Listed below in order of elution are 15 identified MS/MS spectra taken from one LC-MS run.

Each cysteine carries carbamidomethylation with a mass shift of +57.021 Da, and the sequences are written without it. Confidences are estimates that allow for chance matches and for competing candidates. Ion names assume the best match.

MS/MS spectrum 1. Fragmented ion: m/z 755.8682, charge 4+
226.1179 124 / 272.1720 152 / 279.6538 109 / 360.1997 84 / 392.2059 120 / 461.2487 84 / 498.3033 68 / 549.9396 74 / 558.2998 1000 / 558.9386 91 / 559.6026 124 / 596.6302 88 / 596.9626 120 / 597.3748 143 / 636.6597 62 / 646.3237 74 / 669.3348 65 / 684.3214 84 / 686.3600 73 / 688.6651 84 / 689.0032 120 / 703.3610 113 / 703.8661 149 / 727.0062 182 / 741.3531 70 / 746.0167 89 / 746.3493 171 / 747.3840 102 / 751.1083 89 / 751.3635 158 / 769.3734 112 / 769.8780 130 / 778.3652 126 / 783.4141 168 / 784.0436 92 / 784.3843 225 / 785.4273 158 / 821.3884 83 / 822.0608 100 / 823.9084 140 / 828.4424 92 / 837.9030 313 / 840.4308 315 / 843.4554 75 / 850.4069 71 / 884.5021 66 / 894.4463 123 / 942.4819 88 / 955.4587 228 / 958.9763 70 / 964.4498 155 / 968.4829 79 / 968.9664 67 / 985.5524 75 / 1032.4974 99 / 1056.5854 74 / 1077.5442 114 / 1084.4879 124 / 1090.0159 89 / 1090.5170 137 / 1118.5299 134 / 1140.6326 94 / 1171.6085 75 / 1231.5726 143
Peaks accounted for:
226.1179  int(PQ)
279.6538  y5^2
360.1997  y3
392.2059  y7^2
461.2487  y4
498.3033  b4
558.2998  y5
558.9386  b15^3
596.6302  b16^3
596.9626  y16^3
597.3748  b5
669.3348  y6-NH3
684.3214  b12^2
686.3600  y6
688.6651  b18^3
689.0032  b18^3 13C
727.0062  b19^3
741.3531  y13^2
746.0167  b20^3
746.3493  b20^3 13C
751.1083  parent-NH3^4
751.3635  parent-NH3^4 13C
769.3734  b14^2
769.8780  y14^2
778.3652  b21^3
783.4141  y7
828.4424  b7
837.9030  b15^2
840.4308  y8
894.4463  b16^2
942.4819  b8
955.4587  y9
958.9763  y18^2
1032.4974  b18^2
1084.4879  y10
1090.0159  b19^2
1090.5170  b19^2 13C
1118.5299  b20^2
1231.5726  y11
Best candidate: RIEVVCANCGAHLGHLFEDGPQPTGQR isolated at M+2 (99%)
PTMs: only the fixed ones
Backbone bonds with an ion: 19 of 26

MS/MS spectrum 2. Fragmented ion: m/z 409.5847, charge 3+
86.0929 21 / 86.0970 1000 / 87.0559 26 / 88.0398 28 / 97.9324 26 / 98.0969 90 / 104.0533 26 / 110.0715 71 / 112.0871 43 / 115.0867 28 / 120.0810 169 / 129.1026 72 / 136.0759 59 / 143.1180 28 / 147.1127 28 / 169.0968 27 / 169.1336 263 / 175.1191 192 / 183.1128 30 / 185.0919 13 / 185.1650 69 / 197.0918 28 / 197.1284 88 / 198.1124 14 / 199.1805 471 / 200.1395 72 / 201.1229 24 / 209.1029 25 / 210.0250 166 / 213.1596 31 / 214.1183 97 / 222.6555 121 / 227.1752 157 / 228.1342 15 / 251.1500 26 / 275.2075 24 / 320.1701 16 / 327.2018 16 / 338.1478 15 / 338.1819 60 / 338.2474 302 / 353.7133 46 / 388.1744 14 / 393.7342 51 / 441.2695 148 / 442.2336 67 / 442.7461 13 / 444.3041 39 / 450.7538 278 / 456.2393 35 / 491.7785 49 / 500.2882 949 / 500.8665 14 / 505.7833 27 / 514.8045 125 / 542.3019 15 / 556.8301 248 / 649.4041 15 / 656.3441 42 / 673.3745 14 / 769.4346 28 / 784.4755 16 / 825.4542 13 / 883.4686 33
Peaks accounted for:
86.0970  immonium L/I
87.0559  immonium N
88.0398  immonium D
112.0871  immonium R-NH3
175.1191  y1
185.1650  int(LV-CO)
199.1805  a2
200.1395  int(NI-CO)
213.1596  int(LV)
214.1183  int(VN)
222.6555  y3^2
227.1752  b2
228.1342  int(NI)
327.2018  int(LVN)
393.7342  y6^2
444.3041  y3
450.7538  y7^2
491.7785  y8-NH3^2
500.2882  y8^2
542.3019  y4-NH3
556.8301  y9^2
649.4041  b6-H2O
656.3441  y5-NH3
673.3745  y5
769.4346  y6-NH3
883.4686  y7-NH3
Best candidate: LLVNINDLRR isolated at M+1 (99%)
PTMs: none
Backbone bonds with an ion: 7 of 9

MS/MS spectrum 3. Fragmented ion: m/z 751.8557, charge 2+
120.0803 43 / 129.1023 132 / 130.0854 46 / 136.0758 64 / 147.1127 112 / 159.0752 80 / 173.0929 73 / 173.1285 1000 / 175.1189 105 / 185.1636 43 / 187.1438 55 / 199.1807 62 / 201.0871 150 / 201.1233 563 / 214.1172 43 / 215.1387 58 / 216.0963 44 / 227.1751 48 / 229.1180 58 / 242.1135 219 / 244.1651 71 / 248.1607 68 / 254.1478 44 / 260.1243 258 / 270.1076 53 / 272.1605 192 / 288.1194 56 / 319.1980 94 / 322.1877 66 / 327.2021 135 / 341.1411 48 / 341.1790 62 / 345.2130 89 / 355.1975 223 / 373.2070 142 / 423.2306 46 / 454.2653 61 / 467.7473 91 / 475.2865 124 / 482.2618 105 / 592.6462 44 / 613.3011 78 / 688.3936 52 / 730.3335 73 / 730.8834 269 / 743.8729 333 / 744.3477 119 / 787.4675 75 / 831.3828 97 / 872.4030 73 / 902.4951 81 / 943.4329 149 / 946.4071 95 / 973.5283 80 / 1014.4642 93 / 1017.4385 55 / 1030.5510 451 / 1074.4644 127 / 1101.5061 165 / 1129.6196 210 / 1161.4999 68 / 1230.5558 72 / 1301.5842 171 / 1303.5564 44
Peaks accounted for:
129.1023  y1-H2O
130.0854  y1-NH3
136.0758  immonium Y
147.1127  y1
159.0752  int(SA)
173.0929  int(AT)
173.1285  a2
201.0871  int(AE)
201.1233  b2
244.1651  a3
248.1607  y2
254.1478  b3-H2O
270.1076  int(AES-H2O)
272.1605  b3
288.1194  int(AES)
319.1980  y3
482.2618  y4
613.3011  y5
744.3477  y6
872.4030  y7
943.4329  y8
1014.4642  y9
1101.5061  y10
1230.5558  y11
1301.5842  y12
Best candidate: TVAESAAQMMYATK isolated at M+1 (99%)
PTMs: none
Backbone bonds with an ion: 12 of 13

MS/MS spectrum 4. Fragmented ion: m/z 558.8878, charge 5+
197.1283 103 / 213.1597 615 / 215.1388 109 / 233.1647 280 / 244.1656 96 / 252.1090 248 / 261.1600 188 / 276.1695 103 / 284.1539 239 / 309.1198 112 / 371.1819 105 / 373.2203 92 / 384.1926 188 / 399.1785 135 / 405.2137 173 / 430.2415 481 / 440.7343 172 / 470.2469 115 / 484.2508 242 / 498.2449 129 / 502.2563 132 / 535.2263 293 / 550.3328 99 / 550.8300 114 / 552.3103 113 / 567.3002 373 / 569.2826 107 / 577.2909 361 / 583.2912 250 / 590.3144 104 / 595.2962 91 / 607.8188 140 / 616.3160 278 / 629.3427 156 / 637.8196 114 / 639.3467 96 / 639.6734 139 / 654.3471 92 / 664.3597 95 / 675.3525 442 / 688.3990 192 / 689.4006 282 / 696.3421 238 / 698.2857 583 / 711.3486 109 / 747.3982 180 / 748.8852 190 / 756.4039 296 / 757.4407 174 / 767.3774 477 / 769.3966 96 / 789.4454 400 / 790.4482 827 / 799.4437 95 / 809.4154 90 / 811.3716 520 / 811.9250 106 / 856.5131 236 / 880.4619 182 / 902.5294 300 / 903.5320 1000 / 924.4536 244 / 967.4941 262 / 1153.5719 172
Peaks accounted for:
197.1283  int(PV)
213.1597  int(LV)
252.1090  int(GGH)
276.1695  y2
284.1539  y5^2
373.2203  y3
384.1926  y7^2
399.1785  int(GGHF)
430.2415  y4
440.7343  y8^2
484.2508  y9^2
535.2263  b5-H2O
567.3002  y5
569.2826  b11-H2O^2
577.2909  y10^2
583.2912  y16^3
616.3160  y17^3
637.8196  b12-H2O^2
675.3525  y12^2
696.3421  y6
698.2857  b6-H2O
711.3486  b13-H2O^2
748.8852  y13^2
767.3774  y7
809.4154  b15-H2O^2
811.3716  b7-H2O
880.4619  y8
924.4536  b8-H2O
967.4941  y9
1153.5719  y10
Best candidate: ESQAHYLLVGGHFPVWSIAEHGPTR isolated at M+2 (99%)
PTMs: none
Backbone bonds with an ion: 13 of 24

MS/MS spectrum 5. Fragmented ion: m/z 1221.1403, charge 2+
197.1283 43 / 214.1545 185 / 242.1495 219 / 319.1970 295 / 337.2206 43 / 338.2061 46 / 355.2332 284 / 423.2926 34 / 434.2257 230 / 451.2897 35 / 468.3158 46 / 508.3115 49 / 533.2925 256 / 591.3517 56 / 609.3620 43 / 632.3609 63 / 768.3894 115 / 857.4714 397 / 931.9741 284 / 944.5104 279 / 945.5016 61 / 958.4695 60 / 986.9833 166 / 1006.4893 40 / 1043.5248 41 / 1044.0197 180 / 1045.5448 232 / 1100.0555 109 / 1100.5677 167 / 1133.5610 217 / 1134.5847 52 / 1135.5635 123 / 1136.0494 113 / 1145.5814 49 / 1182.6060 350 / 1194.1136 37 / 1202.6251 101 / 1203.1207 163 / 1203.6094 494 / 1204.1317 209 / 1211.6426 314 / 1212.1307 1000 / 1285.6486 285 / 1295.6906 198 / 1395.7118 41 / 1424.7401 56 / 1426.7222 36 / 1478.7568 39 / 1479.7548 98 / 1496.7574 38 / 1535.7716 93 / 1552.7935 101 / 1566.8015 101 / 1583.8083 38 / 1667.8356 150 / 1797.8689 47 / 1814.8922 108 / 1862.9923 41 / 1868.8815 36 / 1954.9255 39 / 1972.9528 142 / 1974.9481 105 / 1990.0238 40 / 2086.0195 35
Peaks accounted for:
214.1545  a2
242.1495  b2
319.1970  y3
337.2206  b3-H2O
338.2061  b3-NH3
355.2332  b3
434.2257  y4
451.2897  b4-NH3
468.3158  b4
508.3115  b5-NH3
533.2925  y5
609.3620  b6-NH3
632.3609  y6
768.3894  y14-NH3^2
857.4714  y8
944.5104  y9
945.5016  b17-H2O^2
958.4695  y17^2
986.9833  y18^2
1043.5248  y19^2
1044.0197  y19^2 13C
1045.5448  y10
1100.0555  y20^2
1145.5814  b10
1182.6060  y11
1211.6426  parent-H2O^2
1212.1307  parent-NH3^2
1295.6906  y12
1395.7118  b12
1424.7401  y13
1478.7568  b13-H2O
1479.7548  b13-NH3
1496.7574  b13
1535.7716  y14-NH3
1552.7935  y14
1583.8083  b14
1667.8356  y15
1797.8689  y16-NH3
1814.8922  y16
1954.9255  y18-H2O
1972.9528  y18
1990.0238  b18-NH3
2086.0195  y19
Best candidate: QILLGTFDQEIHTSPQVVDTAK isolated at M+1 (99%)
PTMs: none
Backbone bonds with an ion: 17 of 21

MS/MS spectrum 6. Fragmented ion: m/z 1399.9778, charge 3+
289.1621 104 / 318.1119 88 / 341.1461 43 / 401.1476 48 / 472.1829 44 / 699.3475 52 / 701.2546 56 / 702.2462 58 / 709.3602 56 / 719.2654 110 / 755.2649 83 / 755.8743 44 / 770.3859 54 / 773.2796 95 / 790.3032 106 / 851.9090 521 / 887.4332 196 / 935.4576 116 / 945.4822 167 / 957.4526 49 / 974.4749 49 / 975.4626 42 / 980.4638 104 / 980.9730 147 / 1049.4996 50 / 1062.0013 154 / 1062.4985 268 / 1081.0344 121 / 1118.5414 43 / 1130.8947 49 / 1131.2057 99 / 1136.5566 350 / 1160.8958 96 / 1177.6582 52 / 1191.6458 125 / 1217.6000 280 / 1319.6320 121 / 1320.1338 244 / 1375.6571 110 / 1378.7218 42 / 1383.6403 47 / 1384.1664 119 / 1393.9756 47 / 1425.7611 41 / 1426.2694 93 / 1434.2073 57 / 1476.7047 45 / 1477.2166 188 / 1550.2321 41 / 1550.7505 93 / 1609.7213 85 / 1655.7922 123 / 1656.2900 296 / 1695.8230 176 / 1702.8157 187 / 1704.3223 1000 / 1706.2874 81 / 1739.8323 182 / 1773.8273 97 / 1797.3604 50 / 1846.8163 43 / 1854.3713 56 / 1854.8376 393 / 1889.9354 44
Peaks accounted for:
289.1621  y3
318.1119  b3
341.1461  int(ENP)
401.1476  b4-H2O
472.1829  b5-H2O
701.2546  b7-H2O
702.2462  b7-NH3
709.3602  y6
719.2654  b7
773.2796  b8-NH3
790.3032  b8
851.9090  y15^2
887.4332  y16^2
935.4576  y8
980.4638  y17^2
980.9730  y17^2 13C
1049.4996  y9
1062.0013  y18^2
1062.4985  y18^2 13C
1118.5414  y19^2
1217.6000  y21^2
1319.6320  y23^2
1320.1338  y23^2 13C
1383.6403  y24^2
1393.9756  parent-NH3^3
1476.7047  y26^2
1477.2166  y26^2 13C
1550.2321  y27^2
1655.7922  y29^2
1656.2900  y29^2 13C
1695.8230  y30-NH3^2
1702.8157  y15
1704.3223  y30^2
1739.8323  y31^2
1773.8273  y16
1797.3604  y32^2
1854.3713  y33^2
Best candidate: MDATANDAPPNFSVQGFPTIYWAPANNKENPEKYEGGR isolated at M+1 (99%)
PTMs: none
Backbone bonds with an ion: 20 of 37

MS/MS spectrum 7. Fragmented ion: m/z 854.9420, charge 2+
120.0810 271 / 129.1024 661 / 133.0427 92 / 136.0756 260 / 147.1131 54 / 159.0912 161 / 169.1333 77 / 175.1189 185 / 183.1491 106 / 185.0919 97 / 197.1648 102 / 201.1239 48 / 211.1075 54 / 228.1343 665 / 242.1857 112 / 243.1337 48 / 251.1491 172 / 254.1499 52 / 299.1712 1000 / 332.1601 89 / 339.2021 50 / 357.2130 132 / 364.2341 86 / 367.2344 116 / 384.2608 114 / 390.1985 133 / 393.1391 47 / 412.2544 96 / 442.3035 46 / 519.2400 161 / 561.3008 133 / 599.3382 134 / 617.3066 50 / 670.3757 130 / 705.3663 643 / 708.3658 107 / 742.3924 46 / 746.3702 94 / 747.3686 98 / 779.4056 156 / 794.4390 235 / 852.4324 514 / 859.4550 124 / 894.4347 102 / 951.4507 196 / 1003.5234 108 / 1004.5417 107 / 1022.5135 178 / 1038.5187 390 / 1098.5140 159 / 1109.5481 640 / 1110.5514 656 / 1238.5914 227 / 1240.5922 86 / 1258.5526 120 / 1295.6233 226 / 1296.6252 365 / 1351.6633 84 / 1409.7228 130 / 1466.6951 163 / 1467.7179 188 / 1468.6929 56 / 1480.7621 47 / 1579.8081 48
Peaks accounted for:
120.0810  immonium F
159.0912  immonium W
175.1189  y1
242.1857  b2
339.2021  b3-H2O
357.2130  b3
599.3382  b5
670.3757  b6
705.3663  y7
852.4324  y8
1003.5234  b8
1038.5187  y9
1109.5481  y10
1110.5514  y10 13C
1238.5914  y11
1351.6633  y12
1466.6951  y13
Best candidate: KLDLEAWFPASGAFR isolated at M+1 (90%)
PTMs: none
Backbone bonds with an ion: 8 of 14

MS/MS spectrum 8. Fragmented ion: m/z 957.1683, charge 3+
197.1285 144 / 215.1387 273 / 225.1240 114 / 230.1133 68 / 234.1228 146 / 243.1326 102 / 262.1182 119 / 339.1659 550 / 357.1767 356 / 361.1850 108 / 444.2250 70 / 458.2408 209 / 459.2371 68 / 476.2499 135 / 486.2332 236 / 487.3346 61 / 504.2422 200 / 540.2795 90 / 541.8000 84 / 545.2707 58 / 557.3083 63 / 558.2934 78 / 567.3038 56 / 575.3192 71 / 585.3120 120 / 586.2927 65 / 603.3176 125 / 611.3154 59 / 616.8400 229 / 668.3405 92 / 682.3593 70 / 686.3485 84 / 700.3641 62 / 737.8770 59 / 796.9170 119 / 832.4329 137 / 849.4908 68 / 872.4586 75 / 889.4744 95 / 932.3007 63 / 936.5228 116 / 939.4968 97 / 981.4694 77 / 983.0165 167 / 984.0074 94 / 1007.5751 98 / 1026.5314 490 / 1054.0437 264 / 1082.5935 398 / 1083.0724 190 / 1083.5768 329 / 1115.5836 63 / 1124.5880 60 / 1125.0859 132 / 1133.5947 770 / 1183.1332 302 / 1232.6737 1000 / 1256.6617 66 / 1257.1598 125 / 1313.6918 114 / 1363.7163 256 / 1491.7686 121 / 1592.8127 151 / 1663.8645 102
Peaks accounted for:
215.1387  a2
225.1240  b2-H2O
230.1133  int(TQ)
234.1228  int(NF-CO)
243.1326  b2
262.1182  int(NF)
339.1659  b3-H2O
357.1767  b3
361.1850  int(NFV)
476.2499  a4
486.2332  b4-H2O
487.3346  y4
504.2422  b4
575.3192  a5
585.3120  b5-H2O
586.2927  b5-NH3
603.3176  b5
616.8400  y12^2
682.3593  y13^2
686.3485  b6-H2O
737.8770  y14-NH3^2
796.9170  y15^2
832.4329  y16^2
849.4908  y8
936.5228  y9
939.4968  y18^2
983.0165  y19^2
1007.5751  y10
1026.5314  y20^2
1083.0724  y21^2
1083.5768  y21^2 13C
1124.5880  y22-H2O^2
1125.0859  y22-NH3^2
1133.5947  y22^2
1183.1332  y23^2
1232.6737  y12
1256.6617  y24^2
1257.1598  y24^2 13C
1313.6918  y25^2
1363.7163  y13
1491.7686  y14
1592.8127  y15
1663.8645  y16
Best candidate: ELNFVTISSTLATQMPQASGAAYALKR isolated at M+1 (99%)
PTMs: none
Backbone bonds with an ion: 17 of 26

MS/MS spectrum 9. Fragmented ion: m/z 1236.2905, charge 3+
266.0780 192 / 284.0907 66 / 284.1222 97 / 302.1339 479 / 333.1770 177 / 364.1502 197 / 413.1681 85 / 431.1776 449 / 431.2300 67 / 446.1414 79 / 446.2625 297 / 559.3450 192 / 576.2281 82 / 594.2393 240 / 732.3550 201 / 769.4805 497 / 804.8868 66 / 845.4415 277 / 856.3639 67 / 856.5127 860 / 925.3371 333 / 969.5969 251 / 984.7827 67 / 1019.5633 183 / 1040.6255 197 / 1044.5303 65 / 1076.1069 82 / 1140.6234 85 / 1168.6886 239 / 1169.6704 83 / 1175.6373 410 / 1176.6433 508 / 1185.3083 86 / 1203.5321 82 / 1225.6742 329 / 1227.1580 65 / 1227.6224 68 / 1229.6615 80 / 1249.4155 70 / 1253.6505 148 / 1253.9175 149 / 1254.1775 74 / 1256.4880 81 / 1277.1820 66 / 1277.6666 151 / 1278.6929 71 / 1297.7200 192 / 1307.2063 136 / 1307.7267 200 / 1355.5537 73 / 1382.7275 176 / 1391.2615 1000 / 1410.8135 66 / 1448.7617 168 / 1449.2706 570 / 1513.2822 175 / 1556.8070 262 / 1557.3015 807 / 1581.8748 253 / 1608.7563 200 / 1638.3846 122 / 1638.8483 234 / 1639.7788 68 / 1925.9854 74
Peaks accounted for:
284.1222  b3-H2O
302.1339  b3
333.1770  y3
364.1502  int(AEY)
413.1681  b4-H2O
431.1776  b4
431.2300  int(PAYV)
446.2625  y4
559.3450  y5
576.2281  b5-H2O
594.2393  b5
769.4805  y7
856.5127  y8
925.3371  b8
969.5969  y9
1019.5633  y19^2
1040.6255  y10
1076.1069  y20^2
1140.6234  y21^2
1168.6886  y11
1225.6742  y23^2
1256.4880  b11
1297.7200  y12
1307.2063  y24^2
1355.5537  b12
1382.7275  y26-NH3^2
1391.2615  y26^2
1410.8135  y13
1448.7617  y27^2
1449.2706  y27^2 13C
1513.2822  y28^2
1556.8070  y29^2
1557.3015  y29^2 13C
1581.8748  y15
Best candidate: TEAEYSEDPAYVAELNDKVGNLEQAISPLIIDAK isolated at M+1 (99%)
PTMs: none
Backbone bonds with an ion: 23 of 33

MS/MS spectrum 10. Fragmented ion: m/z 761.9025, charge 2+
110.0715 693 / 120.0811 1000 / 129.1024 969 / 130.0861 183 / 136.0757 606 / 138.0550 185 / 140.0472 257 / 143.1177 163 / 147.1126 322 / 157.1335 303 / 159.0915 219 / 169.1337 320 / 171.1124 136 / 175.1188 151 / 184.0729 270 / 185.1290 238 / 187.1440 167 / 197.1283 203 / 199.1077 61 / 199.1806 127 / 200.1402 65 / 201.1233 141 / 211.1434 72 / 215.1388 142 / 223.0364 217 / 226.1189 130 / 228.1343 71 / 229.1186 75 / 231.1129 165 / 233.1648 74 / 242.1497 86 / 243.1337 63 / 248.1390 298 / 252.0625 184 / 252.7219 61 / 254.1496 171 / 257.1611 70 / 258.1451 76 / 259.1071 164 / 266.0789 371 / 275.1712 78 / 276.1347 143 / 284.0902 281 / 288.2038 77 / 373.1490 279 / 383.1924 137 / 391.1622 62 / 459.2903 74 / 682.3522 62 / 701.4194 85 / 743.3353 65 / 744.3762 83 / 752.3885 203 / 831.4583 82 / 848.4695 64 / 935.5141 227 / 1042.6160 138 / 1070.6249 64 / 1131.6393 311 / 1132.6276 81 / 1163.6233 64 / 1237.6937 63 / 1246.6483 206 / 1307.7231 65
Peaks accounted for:
120.0811  immonium F
129.1024  y1-H2O
130.0861  y1-NH3
147.1126  y1
248.1390  a2
257.1611  y2-H2O
258.1451  y2-NH3
259.1071  b2-NH3
275.1712  y2
276.1347  b2
373.1490  b3-H2O
391.1622  b3
459.2903  y4
701.4194  y6
752.3885  parent-H2O^2
831.4583  y7-NH3
935.5141  y8
1131.6393  y10
1246.6483  y11
Best candidate: QFDPVSFLEAIQK isolated at M+1 (99%)
PTMs: none
Backbone bonds with an ion: 7 of 12

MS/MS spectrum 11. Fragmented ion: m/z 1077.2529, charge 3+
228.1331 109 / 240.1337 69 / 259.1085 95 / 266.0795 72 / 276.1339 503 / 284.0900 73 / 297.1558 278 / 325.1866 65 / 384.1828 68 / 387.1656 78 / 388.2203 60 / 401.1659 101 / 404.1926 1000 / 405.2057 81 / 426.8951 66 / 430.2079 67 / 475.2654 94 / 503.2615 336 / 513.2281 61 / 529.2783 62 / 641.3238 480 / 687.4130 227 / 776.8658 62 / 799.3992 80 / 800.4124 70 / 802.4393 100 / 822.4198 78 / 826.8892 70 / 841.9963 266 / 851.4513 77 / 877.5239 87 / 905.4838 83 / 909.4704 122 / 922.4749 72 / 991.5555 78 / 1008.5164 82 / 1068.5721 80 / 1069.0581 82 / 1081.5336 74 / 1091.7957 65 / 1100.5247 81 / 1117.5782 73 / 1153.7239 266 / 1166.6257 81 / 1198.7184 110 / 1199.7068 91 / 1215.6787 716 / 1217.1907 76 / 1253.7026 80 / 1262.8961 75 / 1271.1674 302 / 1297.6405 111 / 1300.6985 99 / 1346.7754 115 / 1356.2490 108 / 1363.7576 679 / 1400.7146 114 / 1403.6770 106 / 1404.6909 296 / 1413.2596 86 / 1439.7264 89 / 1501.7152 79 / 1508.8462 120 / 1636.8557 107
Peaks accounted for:
228.1331  int(QV)
259.1085  b2-NH3
276.1339  b2
297.1558  int(PAQ)
325.1866  int(QVP)
387.1656  b3-NH3
404.1926  b3
475.2654  a4
503.2615  b4
687.4130  y6
799.3992  b7
802.4393  y7
1081.5336  b10
1198.7184  y11
1215.6787  y22^2
1271.1674  y23-NH3^2
1363.7576  y25^2
1413.2596  y26^2
1508.8462  y13
Best candidate: FQQVPAQPGQTSPLLQYFGILLDQGKLNK isolated at M+1 (90%)
PTMs: none
Backbone bonds with an ion: 9 of 28

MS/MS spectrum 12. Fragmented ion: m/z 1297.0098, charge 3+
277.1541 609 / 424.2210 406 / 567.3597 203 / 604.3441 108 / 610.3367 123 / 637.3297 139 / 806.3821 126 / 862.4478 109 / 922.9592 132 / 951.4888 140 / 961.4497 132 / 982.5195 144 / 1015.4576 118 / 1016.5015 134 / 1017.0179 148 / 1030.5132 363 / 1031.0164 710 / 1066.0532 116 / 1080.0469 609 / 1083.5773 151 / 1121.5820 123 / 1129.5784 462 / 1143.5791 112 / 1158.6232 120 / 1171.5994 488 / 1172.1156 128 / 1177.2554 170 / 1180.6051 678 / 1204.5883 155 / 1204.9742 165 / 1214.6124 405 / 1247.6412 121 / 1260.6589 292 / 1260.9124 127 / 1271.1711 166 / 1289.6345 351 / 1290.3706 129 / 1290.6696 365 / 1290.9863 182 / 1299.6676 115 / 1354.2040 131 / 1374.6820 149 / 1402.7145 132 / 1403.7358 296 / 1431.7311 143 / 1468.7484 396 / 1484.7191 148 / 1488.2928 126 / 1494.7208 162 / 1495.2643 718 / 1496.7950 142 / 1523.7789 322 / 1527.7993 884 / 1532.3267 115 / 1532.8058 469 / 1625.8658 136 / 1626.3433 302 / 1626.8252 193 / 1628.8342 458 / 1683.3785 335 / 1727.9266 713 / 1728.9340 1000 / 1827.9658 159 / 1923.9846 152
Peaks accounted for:
277.1541  b2
424.2210  b3
567.3597  y5
637.3297  b5
806.3821  b6-NH3
951.4888  b7
982.5195  y18^2
1030.5132  b17^2
1031.0164  b17^2 13C
1080.0469  b18^2
1129.5784  b19^2
1171.5994  b20-NH3^2
1402.7145  y26^2
1523.7789  y28-NH3^2
1527.7993  y14
1628.8342  y15
1727.9266  y16
1728.9340  y16 13C
Best candidate: YIFVNWKMVEVLAEEAHVVTPMSEFAGQIHAIVK isolated at M+3 (90%)
PTMs: none
Backbone bonds with an ion: 11 of 33

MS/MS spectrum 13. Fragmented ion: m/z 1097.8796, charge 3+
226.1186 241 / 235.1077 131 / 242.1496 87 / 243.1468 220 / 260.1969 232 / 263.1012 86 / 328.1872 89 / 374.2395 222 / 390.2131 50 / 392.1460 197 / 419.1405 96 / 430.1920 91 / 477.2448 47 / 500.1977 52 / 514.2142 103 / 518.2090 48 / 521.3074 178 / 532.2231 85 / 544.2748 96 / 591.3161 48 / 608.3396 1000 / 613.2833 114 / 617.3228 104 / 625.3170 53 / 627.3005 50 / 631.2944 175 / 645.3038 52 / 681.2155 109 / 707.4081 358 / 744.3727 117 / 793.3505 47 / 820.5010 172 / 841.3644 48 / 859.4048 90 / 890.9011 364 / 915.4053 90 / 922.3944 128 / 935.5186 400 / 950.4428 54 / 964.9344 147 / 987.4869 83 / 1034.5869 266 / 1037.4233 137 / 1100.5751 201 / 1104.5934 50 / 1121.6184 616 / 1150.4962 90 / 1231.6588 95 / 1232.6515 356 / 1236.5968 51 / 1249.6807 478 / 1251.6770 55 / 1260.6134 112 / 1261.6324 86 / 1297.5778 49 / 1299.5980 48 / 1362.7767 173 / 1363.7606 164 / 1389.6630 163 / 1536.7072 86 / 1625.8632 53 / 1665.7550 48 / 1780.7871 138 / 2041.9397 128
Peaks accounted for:
235.1077  int(SF)
242.1496  int(IQ)
243.1468  int(NK)
260.1969  y2
263.1012  int(DF)
328.1872  int(VDI)
374.2395  y3
390.2131  int(FNK)
392.1460  int(FED)
419.1405  int(STDD)
430.1920  int(QSVD)
477.2448  int(SFNK)
500.1977  b5-H2O
518.2090  b5
521.3074  y4
591.3161  y5-NH3
608.3396  y5
613.2833  b6-H2O
631.2944  b6
707.4081  y6
744.3727  b7
859.4048  b8
890.9011  b15^2
935.5186  y8
1034.5869  y9
1100.5751  b10
1104.5934  y10-NH3
1121.6184  y10
1231.6588  y11-H2O
1232.6515  y11-NH3
1249.6807  y11
1260.6134  b11
1389.6630  b12
1665.7550  b14
1780.7871  b15
Best candidate: VSTDDLIDKLCEFEDFIQSVDIVSFNKI isolated at M+2 (99%)
PTMs: only the fixed ones
Backbone bonds with an ion: 18 of 27

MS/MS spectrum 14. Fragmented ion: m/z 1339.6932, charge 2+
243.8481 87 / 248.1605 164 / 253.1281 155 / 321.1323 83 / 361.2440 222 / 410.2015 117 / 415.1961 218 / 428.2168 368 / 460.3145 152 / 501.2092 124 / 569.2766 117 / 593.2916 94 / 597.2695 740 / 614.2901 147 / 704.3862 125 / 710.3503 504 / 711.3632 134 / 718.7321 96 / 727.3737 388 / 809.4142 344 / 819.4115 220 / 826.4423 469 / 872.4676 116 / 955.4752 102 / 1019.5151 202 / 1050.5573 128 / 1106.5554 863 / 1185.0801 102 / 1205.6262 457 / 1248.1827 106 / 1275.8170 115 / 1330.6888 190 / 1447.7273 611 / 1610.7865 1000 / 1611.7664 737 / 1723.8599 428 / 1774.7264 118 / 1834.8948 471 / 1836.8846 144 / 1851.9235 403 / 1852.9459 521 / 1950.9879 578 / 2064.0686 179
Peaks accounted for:
248.1605  y2
361.2440  y3
410.2015  b4-H2O
415.1961  int(LDW)
428.2168  b4
460.3145  y4
597.2695  b5-NH3
614.2901  b5
704.3862  y6
710.3503  b6-NH3
727.3737  b6
809.4142  b7-NH3
819.4115  y7
826.4423  b7
1019.5151  y9
1050.5573  b9-NH3
1106.5554  y10
1205.6262  y11
1330.6888  parent-NH3^2
1447.7273  y13
1610.7865  y14
1723.8599  y15
1834.8948  y16-NH3
1851.9235  y16
1950.9879  y17
2064.0686  y18
Best candidate: QALDWLVQLYNQVSSLDDEVLTK isolated at M+1 (99%)
PTMs: none
Backbone bonds with an ion: 15 of 22

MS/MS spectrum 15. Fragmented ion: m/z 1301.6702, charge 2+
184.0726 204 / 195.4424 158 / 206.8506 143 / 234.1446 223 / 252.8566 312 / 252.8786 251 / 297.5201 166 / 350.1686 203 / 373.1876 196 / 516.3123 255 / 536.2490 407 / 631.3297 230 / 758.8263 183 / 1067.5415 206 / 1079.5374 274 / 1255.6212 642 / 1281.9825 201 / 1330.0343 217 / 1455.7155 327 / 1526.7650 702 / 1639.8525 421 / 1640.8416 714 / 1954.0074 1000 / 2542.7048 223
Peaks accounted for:
234.1446  y2
350.1686  b3
373.1876  int(SVW)
536.2490  b4
631.3297  b5-H2O
1067.5415  y8
1255.6212  y10
1455.7155  y12
1526.7650  y13
1639.8525  y14
1954.0074  y18
Best candidate: YSVWIGGSILASLSTFQQMWISK (85%)
PTMs: none
Backbone bonds with an ion: 9 of 22

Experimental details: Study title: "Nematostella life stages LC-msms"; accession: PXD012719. The analysed material came from Nematostella vectensis. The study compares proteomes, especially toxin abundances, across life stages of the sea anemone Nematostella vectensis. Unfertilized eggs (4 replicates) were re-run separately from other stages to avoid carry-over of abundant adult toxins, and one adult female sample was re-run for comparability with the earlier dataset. Peptides were generated by digestion with trypsin. The mass spectrometer used was Q Exactive, with HCD as the fragmentation method.